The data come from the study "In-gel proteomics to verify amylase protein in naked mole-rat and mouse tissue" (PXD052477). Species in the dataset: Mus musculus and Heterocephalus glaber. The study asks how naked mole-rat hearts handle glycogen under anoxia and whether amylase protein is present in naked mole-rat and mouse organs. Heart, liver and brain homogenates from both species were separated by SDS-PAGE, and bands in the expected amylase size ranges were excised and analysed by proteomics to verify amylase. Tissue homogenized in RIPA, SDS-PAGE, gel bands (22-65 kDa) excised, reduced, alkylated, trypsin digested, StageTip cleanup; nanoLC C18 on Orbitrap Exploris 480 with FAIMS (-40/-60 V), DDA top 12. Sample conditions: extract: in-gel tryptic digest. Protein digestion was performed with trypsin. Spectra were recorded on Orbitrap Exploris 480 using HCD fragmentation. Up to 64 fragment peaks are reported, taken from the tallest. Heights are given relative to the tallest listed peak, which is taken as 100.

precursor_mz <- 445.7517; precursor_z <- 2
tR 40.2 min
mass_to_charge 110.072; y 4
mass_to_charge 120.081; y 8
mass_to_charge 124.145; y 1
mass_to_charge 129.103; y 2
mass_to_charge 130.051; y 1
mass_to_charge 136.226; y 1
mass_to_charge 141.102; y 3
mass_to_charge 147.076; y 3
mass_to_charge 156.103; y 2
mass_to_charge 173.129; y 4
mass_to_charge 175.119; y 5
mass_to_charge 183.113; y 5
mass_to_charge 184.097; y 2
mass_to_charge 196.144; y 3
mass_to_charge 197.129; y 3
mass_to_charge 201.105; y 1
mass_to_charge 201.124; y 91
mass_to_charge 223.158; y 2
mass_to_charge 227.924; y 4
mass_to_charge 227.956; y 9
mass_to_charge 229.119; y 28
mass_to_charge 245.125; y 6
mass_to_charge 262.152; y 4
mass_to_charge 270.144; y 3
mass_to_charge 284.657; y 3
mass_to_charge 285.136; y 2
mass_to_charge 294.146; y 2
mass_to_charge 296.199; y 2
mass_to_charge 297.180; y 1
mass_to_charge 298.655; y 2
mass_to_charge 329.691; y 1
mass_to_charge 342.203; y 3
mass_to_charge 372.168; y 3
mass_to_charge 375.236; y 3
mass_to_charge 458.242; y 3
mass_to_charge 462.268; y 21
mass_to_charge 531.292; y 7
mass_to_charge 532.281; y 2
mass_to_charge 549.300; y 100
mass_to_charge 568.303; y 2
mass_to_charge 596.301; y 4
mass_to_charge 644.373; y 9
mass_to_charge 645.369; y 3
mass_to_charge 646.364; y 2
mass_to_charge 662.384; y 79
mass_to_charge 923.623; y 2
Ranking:
* DLLSSISR 0.99
Modified residues: none
Chemical formula: C37H67N11O14
Monoisotopic mass: 889.4869 Da
Error: +2.2 ppm
Share of listed intensity explained: 79%
Backbone bonds with an ion: 6 of 7
Measured neutral mass: 889.489 Da
Order not fixed by the main ion series: D1-L2
Matched peaks: 175.12: y(1), 201.12: a(2), 229.12: b(2), 245.13: y(2)-NH3, 262.15: y(2), 342.20: b(3), 375.24: y(3), 462.27: y(4), 531.29: y(5)-H2O, 549.30: y(5), 644.37: y(6)-H2O, 662.38: y(6)